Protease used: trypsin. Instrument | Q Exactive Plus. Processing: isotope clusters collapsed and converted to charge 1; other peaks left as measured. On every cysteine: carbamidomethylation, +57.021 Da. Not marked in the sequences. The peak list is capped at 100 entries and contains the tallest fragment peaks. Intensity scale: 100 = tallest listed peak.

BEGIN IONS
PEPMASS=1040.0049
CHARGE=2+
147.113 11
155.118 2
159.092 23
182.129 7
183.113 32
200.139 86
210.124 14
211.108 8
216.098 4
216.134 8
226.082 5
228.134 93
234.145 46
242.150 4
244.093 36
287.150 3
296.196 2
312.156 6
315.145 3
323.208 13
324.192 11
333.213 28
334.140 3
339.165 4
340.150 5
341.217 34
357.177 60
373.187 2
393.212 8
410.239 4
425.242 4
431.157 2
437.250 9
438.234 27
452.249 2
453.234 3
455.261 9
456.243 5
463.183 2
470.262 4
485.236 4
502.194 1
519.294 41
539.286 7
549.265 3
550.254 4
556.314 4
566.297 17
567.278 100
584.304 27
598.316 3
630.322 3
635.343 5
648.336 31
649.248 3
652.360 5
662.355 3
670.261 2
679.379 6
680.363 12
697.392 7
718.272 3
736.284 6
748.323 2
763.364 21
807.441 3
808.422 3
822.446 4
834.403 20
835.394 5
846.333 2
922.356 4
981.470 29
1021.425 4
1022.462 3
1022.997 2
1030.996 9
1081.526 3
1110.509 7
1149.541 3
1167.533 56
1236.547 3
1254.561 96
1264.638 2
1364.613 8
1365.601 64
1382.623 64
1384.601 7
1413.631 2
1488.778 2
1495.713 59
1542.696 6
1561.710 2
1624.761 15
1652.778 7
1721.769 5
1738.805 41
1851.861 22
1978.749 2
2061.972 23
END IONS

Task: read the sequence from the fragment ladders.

The precursor at m/z 1040.0049 with charge 2+ has a neutral mass of 2077.995 Da.

y series (read from the C-terminus; start 19.018, water plus a proton):
y1 147.113: +128.095 = K
y2 234.145: +87.032 = S
y3 333.213: +99.068 = V
y4 519.294: +186.081 = W
y5 648.336: +129.042 = E
y6 763.364: +115.028 = D
y7 834.403: +71.039 = A
y8 981.470: +147.067 = F
y9 1110.509: +129.039 = E
y10 1167.533: +57.024 = G
y11 1254.561: +87.028 = S
y12 1382.623: +128.062 = Q
y13 1495.713: +113.090 = L/I
y14 1624.761: +129.048 = E
y15 1738.805: +114.044 = N
Last y -> MH+ (whole peptide): 340.20 = a gap, left open

b ladder (N-terminus first), start = proton (1.007):
b2 228.134: +227.127 = possibly A + R, or L/I + N, or Q + V (order not shown)
b3 341.217: +113.083 = L/I
b4 455.261: +114.044 = N
b5 584.304: +129.043 = E
b6 697.392: +113.088 = L/I

Combined: {227.127}LNELQSGEFADEWVSK. These steps give only the mass of each gap. L = Leu or Ile.

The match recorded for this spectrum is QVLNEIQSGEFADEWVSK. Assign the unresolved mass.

QV weighs 227.127, for the gap of 227.127.
Its calculated mass is 2077.996 Da, and the precursor gives 2077.995.

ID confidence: 99%
Interpreted peaks:
567.278  b5-17
1254.561  y11
228.134  b2
200.139  a2
1382.623  y12
1365.601  y12-17
357.177  internal LNE
1495.713  y13
1167.533  y10
234.145  y2
1738.805  y15
519.294  y4
244.093  internal NE
341.217  b3
648.336  y5
981.470  y8
333.213  y3
438.234  b4-17
584.304  b5
159.092  imm(W)
1851.861  y16
763.364  y6
834.403  y7
566.297  b5-18
1624.761  y14
210.124  b2-18
323.208  b3-18
680.363  b6-17
324.192  b3-17
147.113  y1
437.250  b4-18
1030.996  p-18(2+)
455.261  b4
216.134  y2-18
211.108  b2-17
1364.613  y12-18
1110.509  y9
697.392  b6
679.379  b6-18
1542.696  b14-18
1721.769  y15-17
226.082  internal NE-18
456.243  internal VLNE
242.150  internal IQ
485.236  internal NEIQ
339.165  internal LNE-18
470.262  internal LNEI
216.098  internal QS
630.322  y5-18
1236.547  y11-18
807.441  b7-18
808.422  b7-17
1081.526  b10-17
334.140  internal GEF
373.187  internal WVS
463.183  internal EFAD
431.157  internal DEW
502.194  internal ADEW